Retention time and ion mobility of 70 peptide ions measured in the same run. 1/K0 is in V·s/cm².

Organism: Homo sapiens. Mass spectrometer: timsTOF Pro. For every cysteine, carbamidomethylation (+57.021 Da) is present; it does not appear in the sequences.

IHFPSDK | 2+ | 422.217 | 24.0 min | 0.767
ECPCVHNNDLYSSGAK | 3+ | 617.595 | 28.2 min | 0.827
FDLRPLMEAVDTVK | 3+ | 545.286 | 87.5 min | 0.825
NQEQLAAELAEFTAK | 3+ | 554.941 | 74.1 min | 0.843
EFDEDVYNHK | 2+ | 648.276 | 30.8 min | 0.938
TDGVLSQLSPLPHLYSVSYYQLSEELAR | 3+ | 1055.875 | 101.2 min | 1.052
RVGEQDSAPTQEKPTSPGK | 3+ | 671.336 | 19.0 min | 0.917
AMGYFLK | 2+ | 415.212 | 46.7 min | 0.780
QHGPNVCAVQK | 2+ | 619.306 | 16.5 min | 0.942
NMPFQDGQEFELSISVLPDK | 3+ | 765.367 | 93.3 min | 0.982
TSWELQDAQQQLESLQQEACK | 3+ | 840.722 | 80.9 min | 1.033
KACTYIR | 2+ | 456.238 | 3.8 min | 0.827
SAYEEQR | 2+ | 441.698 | 0.5 min | 0.790
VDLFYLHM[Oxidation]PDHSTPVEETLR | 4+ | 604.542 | 64.5 min | 0.897
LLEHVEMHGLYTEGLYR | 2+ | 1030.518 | 59.9 min | 1.240
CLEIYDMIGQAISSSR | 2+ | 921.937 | 111.8 min | 1.210
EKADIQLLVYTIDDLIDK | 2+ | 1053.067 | 105.5 min | 1.224
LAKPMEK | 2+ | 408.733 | 2.3 min | 0.795
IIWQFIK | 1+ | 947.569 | 70.1 min | 1.213
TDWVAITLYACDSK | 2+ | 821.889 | 76.8 min | 1.083
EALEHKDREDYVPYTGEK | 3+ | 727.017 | 30.7 min | 0.908
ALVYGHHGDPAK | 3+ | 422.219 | 15.0 min | 0.773
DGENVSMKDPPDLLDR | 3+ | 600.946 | 54.4 min | 0.862
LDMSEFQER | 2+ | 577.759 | 48.1 min | 0.902
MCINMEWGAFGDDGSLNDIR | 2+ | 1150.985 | 87.4 min | 1.241
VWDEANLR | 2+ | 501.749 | 39.1 min | 0.837
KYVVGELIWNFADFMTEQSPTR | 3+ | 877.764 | 104.2 min | 0.977
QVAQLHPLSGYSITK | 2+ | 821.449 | 48.3 min | 1.101
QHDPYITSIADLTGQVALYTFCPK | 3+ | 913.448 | 97.9 min | 1.036
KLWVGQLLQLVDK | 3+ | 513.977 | 87.9 min | 0.793
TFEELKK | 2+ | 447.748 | 19.6 min | 0.799
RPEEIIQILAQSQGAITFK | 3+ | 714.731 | 85.1 min | 0.970
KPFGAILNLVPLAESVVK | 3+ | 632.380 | 97.8 min | 0.852
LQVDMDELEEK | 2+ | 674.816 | 55.1 min | 0.972
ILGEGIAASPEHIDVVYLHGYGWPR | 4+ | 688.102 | 78.9 min | 0.994
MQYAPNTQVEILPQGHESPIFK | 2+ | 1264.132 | 67.6 min | 1.331
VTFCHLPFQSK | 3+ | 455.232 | 50.0 min | 0.763
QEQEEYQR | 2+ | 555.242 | 7.0 min | 0.867
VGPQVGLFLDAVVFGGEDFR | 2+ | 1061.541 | 107.5 min | 1.242
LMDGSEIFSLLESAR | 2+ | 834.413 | 100.5 min | 1.081
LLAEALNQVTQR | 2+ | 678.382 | 57.1 min | 0.979
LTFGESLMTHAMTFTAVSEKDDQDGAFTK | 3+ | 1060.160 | 81.0 min | 1.203
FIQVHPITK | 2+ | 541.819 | 36.2 min | 0.895
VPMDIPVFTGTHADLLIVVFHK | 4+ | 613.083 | 97.5 min | 0.912
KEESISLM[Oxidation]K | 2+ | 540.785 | 20.4 min | 0.860
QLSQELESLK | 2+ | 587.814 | 47.8 min | 0.944
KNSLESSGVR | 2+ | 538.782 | 8.0 min | 0.855
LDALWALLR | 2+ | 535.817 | 90.6 min | 0.872
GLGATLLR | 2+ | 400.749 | 44.2 min | 0.782
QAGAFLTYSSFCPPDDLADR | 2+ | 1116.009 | 78.4 min | 1.253
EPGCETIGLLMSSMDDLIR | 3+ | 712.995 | 106.2 min | 0.984
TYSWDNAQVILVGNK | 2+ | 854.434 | 69.1 min | 1.088
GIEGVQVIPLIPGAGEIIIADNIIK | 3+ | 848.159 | 108.4 min | 0.988
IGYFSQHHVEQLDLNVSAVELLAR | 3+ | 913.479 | 81.5 min | 1.058
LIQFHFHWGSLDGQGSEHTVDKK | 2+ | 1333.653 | 56.0 min | 1.339
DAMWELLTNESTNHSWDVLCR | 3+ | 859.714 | 93.2 min | 0.955
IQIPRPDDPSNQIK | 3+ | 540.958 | 45.6 min | 0.822
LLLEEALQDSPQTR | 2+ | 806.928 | 64.5 min | 1.072
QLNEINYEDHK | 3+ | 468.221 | 28.1 min | 0.769
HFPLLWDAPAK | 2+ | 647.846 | 64.1 min | 0.959
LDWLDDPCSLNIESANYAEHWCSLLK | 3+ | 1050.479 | 99.4 min | 1.074
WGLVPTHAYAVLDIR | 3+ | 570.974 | 78.0 min | 0.837
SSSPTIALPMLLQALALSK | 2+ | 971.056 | 108.1 min | 1.169
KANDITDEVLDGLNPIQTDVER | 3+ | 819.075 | 80.4 min | 0.966
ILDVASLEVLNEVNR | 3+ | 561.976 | 84.3 min | 0.905
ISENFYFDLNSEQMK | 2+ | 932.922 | 72.2 min | 1.134
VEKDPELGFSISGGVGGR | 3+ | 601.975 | 54.0 min | 0.875
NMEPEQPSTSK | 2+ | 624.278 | 21.4 min | 0.899
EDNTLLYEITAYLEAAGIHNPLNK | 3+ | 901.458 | 109.1 min | 1.093
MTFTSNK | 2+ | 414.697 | 18.8 min | 0.760